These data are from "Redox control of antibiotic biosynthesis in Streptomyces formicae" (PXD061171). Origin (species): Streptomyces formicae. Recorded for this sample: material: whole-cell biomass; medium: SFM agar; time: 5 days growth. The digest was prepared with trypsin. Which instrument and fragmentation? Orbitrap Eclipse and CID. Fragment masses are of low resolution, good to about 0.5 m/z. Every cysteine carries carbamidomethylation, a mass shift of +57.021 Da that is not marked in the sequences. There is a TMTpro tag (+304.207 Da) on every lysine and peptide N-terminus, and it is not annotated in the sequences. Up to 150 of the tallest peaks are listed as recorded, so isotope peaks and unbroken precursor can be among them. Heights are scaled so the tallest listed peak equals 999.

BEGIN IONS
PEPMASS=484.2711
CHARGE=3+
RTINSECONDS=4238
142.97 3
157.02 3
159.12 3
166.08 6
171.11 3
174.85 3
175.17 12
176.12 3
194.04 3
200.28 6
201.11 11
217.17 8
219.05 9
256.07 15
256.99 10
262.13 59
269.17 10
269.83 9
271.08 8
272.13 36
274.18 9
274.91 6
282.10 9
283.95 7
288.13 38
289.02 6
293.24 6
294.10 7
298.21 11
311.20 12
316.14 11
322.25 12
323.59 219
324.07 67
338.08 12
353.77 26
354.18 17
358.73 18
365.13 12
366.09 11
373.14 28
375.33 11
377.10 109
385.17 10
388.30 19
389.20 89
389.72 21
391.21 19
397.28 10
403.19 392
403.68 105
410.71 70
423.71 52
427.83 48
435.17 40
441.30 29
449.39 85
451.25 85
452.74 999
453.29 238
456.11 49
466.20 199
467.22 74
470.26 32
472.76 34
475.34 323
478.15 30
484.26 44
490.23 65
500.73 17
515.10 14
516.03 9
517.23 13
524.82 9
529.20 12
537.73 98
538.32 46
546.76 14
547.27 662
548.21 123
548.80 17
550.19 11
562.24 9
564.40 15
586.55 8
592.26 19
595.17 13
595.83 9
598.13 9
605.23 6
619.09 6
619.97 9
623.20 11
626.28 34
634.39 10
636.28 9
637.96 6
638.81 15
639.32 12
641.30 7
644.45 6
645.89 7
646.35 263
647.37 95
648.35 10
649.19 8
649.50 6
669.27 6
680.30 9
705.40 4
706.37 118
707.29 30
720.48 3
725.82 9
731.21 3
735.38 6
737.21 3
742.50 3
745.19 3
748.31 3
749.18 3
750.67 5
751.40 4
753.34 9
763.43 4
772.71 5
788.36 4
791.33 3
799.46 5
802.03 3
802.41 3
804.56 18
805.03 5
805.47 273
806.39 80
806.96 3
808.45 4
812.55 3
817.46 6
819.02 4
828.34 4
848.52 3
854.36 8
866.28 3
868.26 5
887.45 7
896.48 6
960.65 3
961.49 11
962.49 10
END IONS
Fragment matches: 262.13 is y2, 377.10 is y3, 490.23 is y4, 547.27 is y5, 646.35 is y6, 323.59 is y6++, 373.14 is y7++, 706.37 is b4, 805.47 is b5, 403.19 is b5++, 452.74 is b6++, 537.73 is b8++, 548.21 is y5 iso1, 647.37 is y6 iso1, 707.29 is b4 iso1, 806.39 is b5 iso1
Peptide matches:
  TWGGVVGIDSR 99%
PTMs: only the fixed ones
Molecular formula: C58[13C]7H104N16[15N]2O19
Calculated monoisotopic mass: 1449.7901 Da
Intensity explained: 57%
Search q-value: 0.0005
From protein: Tricorn protease homolog (KY5_2665c, A0A291Q885)
Location: 989-999
Species: Streptomyces formicae